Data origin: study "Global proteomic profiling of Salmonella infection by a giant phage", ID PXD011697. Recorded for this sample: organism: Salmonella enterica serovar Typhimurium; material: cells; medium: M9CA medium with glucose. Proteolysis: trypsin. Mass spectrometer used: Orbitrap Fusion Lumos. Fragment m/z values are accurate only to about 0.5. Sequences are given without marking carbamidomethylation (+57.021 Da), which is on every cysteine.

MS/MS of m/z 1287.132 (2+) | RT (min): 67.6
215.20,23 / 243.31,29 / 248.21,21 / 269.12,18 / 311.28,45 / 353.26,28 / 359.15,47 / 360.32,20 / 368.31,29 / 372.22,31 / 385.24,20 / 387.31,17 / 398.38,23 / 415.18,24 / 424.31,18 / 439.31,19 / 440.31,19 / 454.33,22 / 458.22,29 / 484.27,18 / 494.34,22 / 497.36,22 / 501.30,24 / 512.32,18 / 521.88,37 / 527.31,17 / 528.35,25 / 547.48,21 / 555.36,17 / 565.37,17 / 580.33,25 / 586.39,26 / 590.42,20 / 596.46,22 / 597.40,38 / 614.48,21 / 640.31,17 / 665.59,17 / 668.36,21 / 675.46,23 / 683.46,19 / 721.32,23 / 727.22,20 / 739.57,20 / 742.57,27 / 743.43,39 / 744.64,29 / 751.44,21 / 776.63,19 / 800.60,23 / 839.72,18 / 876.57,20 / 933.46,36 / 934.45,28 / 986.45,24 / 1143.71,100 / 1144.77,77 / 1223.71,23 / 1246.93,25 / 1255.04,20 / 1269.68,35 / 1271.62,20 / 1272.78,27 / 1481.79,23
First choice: LEEVGCSAVM[+15.9949]PLGAPIGSNQGLETK (strong, 90%)
Mods: oxidation on M10
Elemental formula: C108H181N29O39S2
Share of listed intensity explained: 27%
Precursor neutral mass: 2572.249 Da
Residues the ladder does not order: L1-E2, V4-G5, C6-M10, P11-L12, G13-A14, P15-I16, S18-N19, G21-E23, T24-K25
Marked peaks:
215.20 a2
243.31 b2
248.21 y2
372.22 b3
528.35 b5
547.48 y5
675.46 y6
876.57 y8
933.46 y9
1143.71 y11
1144.77 y11 M+1
1271.62 y13
1481.79 y15